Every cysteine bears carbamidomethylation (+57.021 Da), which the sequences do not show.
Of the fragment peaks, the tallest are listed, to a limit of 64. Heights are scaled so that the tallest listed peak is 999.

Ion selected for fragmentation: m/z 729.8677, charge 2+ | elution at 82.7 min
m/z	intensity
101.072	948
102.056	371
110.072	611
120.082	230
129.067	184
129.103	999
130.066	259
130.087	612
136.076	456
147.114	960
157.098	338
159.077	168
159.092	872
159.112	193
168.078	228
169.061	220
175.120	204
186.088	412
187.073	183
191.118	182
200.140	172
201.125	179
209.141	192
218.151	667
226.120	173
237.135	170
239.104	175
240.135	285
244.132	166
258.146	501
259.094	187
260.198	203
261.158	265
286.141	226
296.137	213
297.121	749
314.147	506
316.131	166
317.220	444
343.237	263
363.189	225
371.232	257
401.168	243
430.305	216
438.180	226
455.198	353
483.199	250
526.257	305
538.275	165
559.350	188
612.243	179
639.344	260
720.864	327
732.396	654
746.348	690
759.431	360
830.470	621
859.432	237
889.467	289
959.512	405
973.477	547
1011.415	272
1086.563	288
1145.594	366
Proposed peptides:
1. QGQWEAAEEIVAK, firm, 99%
Modified residues: none; Formula: C64H99N17O22; Calculated mass: 1457.7151 Da; Precursor error: +4.0 ppm; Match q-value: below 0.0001; Observed mass: 1457.721 Da; Order not fixed by the main ion series: Q1-G2, A7-E8
Ions assigned:
- y1-H2O, 129.103
- y1, 147.114
- a1, 101.072
- immonium W, 159.092
- b3-NH3, 297.121
- y2, 218.151
- y8, 830.470
- y1-NH3, 130.087
- b3, 314.147
- y3, 317.220
- b2, 186.088
- y9, 959.512
- immonium E, 102.056
- y10, 1145.594
- y7, 759.431
- precursor-H2O^2+, 720.864
- b9-H2O, 1011.415
- b4-NH3, 483.199
- internal-EAAE, 401.168
- b2-H2O, 168.078
- b2-NH3, 169.061
- y4, 430.305
- b3-H2O, 296.137
- y5, 559.350
- internal-EE, 259.094
- y2-NH3, 201.125
- b5-NH3, 612.243
- y2-H2O, 200.140
- internal-WE, 316.131
Probable second peptide in the scan: VGEEEYLLYTDK (2+, m/z 729.86): b2 157.098, b3 286.141, y3 363.189, y4 526.257, y5 639.344

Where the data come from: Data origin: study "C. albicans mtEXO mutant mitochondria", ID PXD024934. The sample was prepared from Candida albicans. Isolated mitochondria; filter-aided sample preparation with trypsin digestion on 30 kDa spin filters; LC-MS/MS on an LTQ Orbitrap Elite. Conditions of this sample: material: isolated mitochondria; extract: FASP trypsin digest. Enzyme: trypsin. MS/MS on LTQ Orbitrap Elite, fragmentation by HCD.